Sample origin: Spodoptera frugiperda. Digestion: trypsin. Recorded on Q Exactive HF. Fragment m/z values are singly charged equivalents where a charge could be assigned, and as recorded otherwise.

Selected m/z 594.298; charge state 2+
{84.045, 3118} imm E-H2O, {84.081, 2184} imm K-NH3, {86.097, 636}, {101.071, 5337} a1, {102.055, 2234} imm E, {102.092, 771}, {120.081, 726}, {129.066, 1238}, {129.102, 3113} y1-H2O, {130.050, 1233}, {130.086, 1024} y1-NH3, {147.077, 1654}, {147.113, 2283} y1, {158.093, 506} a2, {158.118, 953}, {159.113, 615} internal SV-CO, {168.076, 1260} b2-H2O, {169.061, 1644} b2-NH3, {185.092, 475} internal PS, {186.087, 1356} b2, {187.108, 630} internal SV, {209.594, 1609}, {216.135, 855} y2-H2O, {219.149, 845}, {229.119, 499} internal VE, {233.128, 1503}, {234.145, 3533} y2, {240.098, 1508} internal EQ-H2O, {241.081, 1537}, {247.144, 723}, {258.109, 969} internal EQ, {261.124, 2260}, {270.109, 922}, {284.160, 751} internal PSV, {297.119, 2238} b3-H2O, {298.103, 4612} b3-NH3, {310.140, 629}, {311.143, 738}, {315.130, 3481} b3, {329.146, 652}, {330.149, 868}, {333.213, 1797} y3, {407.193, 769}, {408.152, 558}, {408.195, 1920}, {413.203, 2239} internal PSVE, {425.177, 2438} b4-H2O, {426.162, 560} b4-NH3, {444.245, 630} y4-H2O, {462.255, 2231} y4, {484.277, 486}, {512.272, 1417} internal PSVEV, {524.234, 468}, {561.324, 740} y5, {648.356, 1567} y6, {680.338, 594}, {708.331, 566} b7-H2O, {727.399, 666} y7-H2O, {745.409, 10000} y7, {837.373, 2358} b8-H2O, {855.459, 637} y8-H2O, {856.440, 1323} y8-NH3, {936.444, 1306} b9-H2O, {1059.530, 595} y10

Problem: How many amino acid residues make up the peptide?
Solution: Residues: 11.

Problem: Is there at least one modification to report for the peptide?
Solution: No, none to report.

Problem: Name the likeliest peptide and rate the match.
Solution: QGEQPSVEVSK
Estimated probability: 0.99
Not ruled out: none in contention